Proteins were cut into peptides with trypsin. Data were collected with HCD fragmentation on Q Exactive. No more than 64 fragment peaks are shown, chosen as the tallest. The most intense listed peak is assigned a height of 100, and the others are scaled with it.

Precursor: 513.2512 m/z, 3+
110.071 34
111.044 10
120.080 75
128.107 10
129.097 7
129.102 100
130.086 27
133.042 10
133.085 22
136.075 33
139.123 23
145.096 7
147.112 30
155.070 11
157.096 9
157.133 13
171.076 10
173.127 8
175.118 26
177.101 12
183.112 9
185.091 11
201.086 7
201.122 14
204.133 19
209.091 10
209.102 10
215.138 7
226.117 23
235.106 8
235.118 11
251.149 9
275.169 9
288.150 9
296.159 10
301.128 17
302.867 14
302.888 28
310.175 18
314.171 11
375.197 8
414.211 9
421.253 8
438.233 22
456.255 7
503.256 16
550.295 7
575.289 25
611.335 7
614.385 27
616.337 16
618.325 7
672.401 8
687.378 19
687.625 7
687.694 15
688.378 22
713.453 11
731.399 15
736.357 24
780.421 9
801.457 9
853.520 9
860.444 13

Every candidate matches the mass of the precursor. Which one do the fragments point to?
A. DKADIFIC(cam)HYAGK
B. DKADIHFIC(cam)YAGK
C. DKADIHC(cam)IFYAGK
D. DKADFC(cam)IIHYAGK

D, that is, DKADFC(cam)IIHYAGK.

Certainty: 99%
Peak assignments:
- 129.102: y1-H2O
- 120.080: imm(F)
- 110.071: imm(H)
- 136.075: imm(Y)
- 147.112: y1
- 130.086: y1-NH3
- 575.289: y5
- 226.117: b2-H2O
- 688.378: y6
- 438.233: y4
- 204.133: y2
- 133.042: imm(C(cam))
- 414.211: internal-IHY
- 801.457: y7
- 275.169: y3
- 288.150: y5++